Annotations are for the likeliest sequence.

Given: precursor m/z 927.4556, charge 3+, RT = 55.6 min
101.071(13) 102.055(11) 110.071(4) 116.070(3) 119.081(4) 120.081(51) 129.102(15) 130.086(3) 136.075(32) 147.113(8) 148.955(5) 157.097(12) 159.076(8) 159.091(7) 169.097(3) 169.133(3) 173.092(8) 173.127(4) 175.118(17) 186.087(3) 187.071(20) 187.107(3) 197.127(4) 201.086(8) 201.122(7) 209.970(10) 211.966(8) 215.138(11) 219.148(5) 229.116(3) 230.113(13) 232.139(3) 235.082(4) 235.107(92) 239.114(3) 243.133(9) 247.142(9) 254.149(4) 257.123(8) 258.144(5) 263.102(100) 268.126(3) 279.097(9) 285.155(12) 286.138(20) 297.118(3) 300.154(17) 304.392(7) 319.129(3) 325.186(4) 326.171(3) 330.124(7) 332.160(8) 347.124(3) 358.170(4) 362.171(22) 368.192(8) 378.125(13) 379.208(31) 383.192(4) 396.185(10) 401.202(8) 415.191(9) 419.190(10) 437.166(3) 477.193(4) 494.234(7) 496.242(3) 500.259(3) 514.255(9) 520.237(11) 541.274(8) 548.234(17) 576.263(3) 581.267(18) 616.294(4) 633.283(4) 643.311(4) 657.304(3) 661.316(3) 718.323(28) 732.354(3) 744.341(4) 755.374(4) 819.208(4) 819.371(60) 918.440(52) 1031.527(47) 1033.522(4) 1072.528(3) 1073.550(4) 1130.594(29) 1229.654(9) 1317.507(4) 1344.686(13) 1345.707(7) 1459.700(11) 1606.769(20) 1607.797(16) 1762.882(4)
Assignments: 175.118 y(1)+, 232.139 y(2)+, 379.208 y(3)+, 494.234 y(4)+, 581.267 y(5)+, 718.323 y(6)+, 819.371 y(7)+, 918.440 y(8)+, 1031.527 y(9)+, 1130.594 y(10)+, 1229.654 y(11)+, 1344.686 y(12)+, 1459.700 y(13)+, 1606.769 y(14)+, 1762.882 y(16)+, 263.102 b(2)+, 362.171 b(3)+, 419.190 b(4)+, 548.234 b(5)+, 661.316 b(6)+, 643.311 b(6)-H2O+, 235.107 a(2)+, 520.237 a(5)+, 129.102 int VG-CO, 157.097 int VG, 159.076 int GE-CO, 173.127 int VT-CO, 186.087 int QG, 187.071 int GE, 197.127 int LT-H2O, 201.122 int VT, 215.138 int LT, 219.148 int FV-CO, 230.113 int TQ, 239.114 int TH, 243.133 int EL, 247.142 int FV, 257.123 int QQ, 268.126 int VGE-H2O, 285.155 int QGV, 286.138 int VGE, 300.154 int GEL, 358.170 int TQQ, 378.125 int FDD, 401.202 int GELT, 415.191 int TQQG, 477.193 int VFDD, 101.071 Imm-Q, 102.055 Imm-E, 110.071 Imm-H, 120.081 Imm-F
Putative IDs:
1. DFVGELTQQGVFDDVVIVTHSDFGR | 0.99
Mods: none
Chemical formula: C124H186N32O41
Error: -0.1 ppm
Explained intensity: 76%
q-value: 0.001

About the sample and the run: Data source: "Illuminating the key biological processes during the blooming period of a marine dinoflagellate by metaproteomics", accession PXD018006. Species of origin: Prorocentrum donghaiense. Metaproteomic comparison of field-collected cells of the bloom-forming marine dinoflagellate Prorocentrum donghaiense at non-bloom, mid-bloom and late-bloom stages, asking how high biomass growth is sustained under low CO2 and inorganic nutrients. The deposited runs appear to be high-pH fractions of peptide samples. The peptides come from proteins digested with trypsin. For these measurements the instrument was Q Exactive HF and fragmentation was done by HCD.